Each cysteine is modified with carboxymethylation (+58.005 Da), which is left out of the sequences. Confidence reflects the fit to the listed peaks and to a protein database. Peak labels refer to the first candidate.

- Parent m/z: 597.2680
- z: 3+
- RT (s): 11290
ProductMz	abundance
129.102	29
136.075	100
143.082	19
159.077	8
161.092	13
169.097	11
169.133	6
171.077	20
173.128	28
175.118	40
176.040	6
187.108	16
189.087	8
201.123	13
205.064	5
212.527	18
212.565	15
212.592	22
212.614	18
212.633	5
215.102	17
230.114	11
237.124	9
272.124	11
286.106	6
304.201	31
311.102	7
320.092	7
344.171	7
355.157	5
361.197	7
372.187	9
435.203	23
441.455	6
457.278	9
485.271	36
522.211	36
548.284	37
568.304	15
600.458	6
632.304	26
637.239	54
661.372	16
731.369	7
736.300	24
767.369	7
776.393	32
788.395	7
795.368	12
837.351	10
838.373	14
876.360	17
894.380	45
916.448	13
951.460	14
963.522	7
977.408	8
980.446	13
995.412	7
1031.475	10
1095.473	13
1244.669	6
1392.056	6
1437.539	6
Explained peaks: 175.118 is y1; 361.197 is y2; 522.211 is y3; 637.239 is y4; 736.300 is y5; 837.351 is y6; 894.380 is y7; 995.412 is y8; 372.187 is b4; 485.271 is b5; 632.304 is b6; 795.368 is b7; 344.171 is y2-NH3; 876.360 is y7-H2O; 977.408 is y8-H2O; 169.097 is b2-NH3; 355.157 is b4-NH3; 568.304 is b6-CH4SO; 731.369 is b7-CH4SO; 457.278 is a5; 767.369 is a7; 159.077 is int TG; 173.128 is int TV-CO; 187.108 is int VD-CO; 201.123 is int TV; 215.102 is int VD; 136.075 is imm(Y)
First choice: KGADIM(ox)YTGTVDCWR
Est. probability: 99%
Next best: none found
Elemental formula: C76H116N20O26S2 | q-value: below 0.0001 | Neutral mass: 1788.782 Da | Order taken from the database: K1-D4

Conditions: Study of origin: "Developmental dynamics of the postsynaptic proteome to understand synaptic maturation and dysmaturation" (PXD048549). The study covers Callithrix jacchus and Mus musculus. Experimental condition: health: normal; time: adult; extract: postsynaptic density fraction. Proteins were cut into peptides with trypsin. Tandem mass spectra were obtained on Q Exactive HF-X by means of HCD fragmentation.